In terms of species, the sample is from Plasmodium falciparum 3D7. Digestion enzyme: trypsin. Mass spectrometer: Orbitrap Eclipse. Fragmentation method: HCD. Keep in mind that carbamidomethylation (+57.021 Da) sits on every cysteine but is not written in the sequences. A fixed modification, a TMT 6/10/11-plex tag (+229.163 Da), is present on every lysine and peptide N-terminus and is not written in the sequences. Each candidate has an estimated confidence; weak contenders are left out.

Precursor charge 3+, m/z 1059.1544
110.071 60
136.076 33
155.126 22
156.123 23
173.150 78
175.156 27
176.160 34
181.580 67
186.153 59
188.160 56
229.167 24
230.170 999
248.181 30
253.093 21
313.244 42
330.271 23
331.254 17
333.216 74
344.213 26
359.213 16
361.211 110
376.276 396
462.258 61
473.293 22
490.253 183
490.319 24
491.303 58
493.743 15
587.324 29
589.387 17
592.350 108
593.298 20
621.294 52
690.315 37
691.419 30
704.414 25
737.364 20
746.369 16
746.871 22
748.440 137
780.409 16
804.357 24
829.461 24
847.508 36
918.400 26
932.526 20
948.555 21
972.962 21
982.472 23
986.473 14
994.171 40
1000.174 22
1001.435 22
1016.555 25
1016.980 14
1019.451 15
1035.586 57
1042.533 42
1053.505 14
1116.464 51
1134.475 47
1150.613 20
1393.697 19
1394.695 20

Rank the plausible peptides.
MEMS[Phospho]NNT[Phospho]DKINEDSTVGVTDK [good]; or MEMS[Phospho]NNTDKINEDS[Phospho]TVGVTDK [speculative]

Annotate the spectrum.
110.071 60 unknown
136.076 33 unknown
155.126 22 unknown
156.123 23 unknown
173.150 78 unknown
175.156 27 unknown
176.160 34 unknown
181.580 67 unknown
186.153 59 unknown
188.160 56 unknown
229.167 24 unknown
230.170 999 tag ion
248.181 30 unknown
253.093 21 unknown
313.244 42 unknown
330.271 23 unknown
331.254 17 unknown
333.216 74 a1
344.213 26 unknown
359.213 16 unknown
361.211 110 b1
376.276 396 y1
462.258 61 a2
473.293 22 y2-H2O
490.253 183 b2
490.319 24 unknown
491.303 58 y2
493.743 15 unknown
587.324 29 unknown
589.387 17 unknown
592.350 108 y3
593.298 20 a3
621.294 52 b3
690.315 37 b4-H3PO4
691.419 30 y4
704.414 25 unknown
737.364 20 unknown
746.369 16 unknown
746.871 22 unknown
748.440 137 y5
780.409 16 unknown
804.357 24 b5-H3PO4
829.461 24 unknown
847.508 36 y6
918.400 26 b6-H3PO4
932.526 20 y13²⁺
948.555 21 y7
972.962 21 unknown
982.472 23 unknown
986.473 14 unknown
994.171 40 unknown
1000.174 22 unknown
1001.435 22 unknown
1016.555 25 unknown
1016.980 14 unknown
1019.451 15 unknown
1035.586 57 y8
1042.533 42 unknown
1053.505 14 unknown
1116.464 51 unknown
1134.475 47 unknown
1150.613 20 y9
1393.697 19 y11
1394.695 20 y11 iso1

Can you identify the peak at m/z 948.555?
The ion observed at m/z 948.555 is y7. It represents the last 7 residues (TVGVTDK), charge 1+.

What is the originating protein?
SNF2 helicase, putative (PF3D7_0624600, C6KT82), residues 979 to 999.